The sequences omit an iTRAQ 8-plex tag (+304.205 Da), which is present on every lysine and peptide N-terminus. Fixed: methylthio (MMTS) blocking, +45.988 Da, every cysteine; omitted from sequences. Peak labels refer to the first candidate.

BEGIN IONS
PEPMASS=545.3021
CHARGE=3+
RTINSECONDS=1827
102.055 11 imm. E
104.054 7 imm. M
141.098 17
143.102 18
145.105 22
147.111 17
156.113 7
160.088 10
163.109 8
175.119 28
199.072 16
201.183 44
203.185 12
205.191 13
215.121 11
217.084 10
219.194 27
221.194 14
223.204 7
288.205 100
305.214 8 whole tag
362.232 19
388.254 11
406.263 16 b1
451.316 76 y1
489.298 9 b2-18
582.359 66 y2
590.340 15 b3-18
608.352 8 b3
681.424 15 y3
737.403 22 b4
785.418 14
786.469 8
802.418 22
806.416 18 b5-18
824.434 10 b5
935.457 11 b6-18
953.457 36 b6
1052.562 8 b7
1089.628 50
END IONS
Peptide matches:
  TTTESEVMK: 99%
Monoisotopic mass: 1632.8854 Da; Explained intensity: 40%; Backbone bonds with an ion: 7 of 8; Source protein: C-1-tetrahydrofolate synthase, cytoplasmic (MTHFD1, P11586); Taxon: Homo sapiens; Observed mass: 1632.884 Da; Residues the ladder does not order: none

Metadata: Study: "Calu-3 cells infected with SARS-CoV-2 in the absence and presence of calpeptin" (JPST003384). Taxon: Homo sapiens. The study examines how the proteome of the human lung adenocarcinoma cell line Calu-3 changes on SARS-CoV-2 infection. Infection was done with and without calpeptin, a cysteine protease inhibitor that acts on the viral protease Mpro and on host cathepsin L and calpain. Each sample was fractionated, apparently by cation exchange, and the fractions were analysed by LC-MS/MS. Recorded for this sample: strain: Calu-3; material: cells. enzyme=trypsin. Instrument | TripleTOF 5600.